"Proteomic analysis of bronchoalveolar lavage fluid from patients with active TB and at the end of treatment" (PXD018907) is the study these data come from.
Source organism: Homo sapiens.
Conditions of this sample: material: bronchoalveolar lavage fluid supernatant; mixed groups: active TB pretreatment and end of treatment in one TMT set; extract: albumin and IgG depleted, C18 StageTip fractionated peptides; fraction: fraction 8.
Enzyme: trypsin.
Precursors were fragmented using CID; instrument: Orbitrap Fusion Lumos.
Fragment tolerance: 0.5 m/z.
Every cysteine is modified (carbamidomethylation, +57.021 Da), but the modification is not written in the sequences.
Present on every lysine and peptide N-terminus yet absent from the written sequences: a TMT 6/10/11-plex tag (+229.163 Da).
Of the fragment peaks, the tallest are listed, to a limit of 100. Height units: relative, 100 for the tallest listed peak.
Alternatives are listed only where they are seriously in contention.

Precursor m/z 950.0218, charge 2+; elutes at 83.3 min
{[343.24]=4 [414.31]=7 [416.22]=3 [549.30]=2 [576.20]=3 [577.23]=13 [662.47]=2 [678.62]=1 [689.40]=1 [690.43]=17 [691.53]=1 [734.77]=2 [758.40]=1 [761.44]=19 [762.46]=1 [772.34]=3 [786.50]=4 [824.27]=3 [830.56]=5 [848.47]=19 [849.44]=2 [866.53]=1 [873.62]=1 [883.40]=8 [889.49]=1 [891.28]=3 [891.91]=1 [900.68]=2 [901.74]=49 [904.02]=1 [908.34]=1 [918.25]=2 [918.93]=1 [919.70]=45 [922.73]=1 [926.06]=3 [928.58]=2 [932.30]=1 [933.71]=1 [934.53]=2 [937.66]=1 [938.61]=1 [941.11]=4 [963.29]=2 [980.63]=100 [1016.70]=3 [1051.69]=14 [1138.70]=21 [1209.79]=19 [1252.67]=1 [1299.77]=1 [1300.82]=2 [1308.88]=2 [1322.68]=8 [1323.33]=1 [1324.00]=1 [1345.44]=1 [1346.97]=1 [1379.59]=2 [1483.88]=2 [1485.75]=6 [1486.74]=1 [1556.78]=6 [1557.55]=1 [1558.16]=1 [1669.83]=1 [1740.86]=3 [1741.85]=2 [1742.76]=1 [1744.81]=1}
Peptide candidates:
#1 LAYLASAPPPLCPSGR [almost certain, 99%]
Mods: only the fixed ones | Monoisotopic mass: 1898.0287 Da | Mass error: +0.2 ppm | Share of listed intensity explained: 74% | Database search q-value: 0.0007 | Protein match: 5'-3' exonuclease PLD3 (PLD3, Q8IV08) | Residues: 289-304 | Organism: Homo sapiens | Precursor neutral mass: 1898.029 Da
Explained peaks: b1 343.24; b2 414.31; y4 416.22; a3 549.30; y5 576.20; b3 577.23; b4 690.43; b4 13C 691.53; b5 761.44; b5 13C 762.46; y7 786.50; b6-H2O 830.56; b6 848.47; b6 13C 849.44; y8 883.40; b7 919.70; precursor-H2O^2 941.11; y9 980.63; b8 1016.70; y10 1051.69; y11 1138.70; y12 1209.79; y13 1322.68; y14 1485.75; y14 13C 1486.74; y15 1556.78